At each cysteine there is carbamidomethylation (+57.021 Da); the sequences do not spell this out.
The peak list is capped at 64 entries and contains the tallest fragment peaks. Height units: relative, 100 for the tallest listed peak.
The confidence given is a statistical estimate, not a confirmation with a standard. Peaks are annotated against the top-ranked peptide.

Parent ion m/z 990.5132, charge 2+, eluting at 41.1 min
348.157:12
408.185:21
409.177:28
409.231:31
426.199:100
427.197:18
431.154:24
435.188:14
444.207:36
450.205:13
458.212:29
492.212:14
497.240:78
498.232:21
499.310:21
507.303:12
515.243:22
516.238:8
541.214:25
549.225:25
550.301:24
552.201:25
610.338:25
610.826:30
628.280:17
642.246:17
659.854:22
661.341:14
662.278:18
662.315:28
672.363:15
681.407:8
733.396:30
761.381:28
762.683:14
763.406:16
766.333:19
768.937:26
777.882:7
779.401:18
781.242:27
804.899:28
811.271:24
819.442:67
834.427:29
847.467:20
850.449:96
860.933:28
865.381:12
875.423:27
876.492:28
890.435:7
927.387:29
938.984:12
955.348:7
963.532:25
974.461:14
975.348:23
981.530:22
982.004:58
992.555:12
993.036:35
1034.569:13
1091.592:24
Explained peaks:
y4	507.303
y7	850.449
y8	963.532
y9	1034.569
y10	1091.592
y12^2	659.854
y13^2	733.396
y15^2	819.442
b4	444.207
b5	515.243
b6	662.315
b7	761.381
b4-H2O	426.199
b5-H2O	497.240
parent-NH3^2	982.004
Likeliest peptide: DNLTAFVQGAISQQGFKR
Confidence: secure
Modified residues: none; Bonds covered: 10 of 17; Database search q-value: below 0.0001; From protein: Ferric enterobactin receptor (pfeA_3, A0AAC9CZC4); Residues: 591-608

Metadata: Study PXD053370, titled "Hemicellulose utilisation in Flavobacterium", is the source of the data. Organism(s): Flavobacterium sp. F52. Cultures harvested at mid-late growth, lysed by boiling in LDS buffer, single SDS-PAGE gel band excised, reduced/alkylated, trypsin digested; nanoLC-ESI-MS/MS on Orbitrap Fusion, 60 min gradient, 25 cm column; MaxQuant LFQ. The sample: strain: DSM2064 (UW101); material: whole cells; medium: minimal A medium with xyloglucan. Protease used: trypsin. Mass spectrometer: Orbitrap Fusion.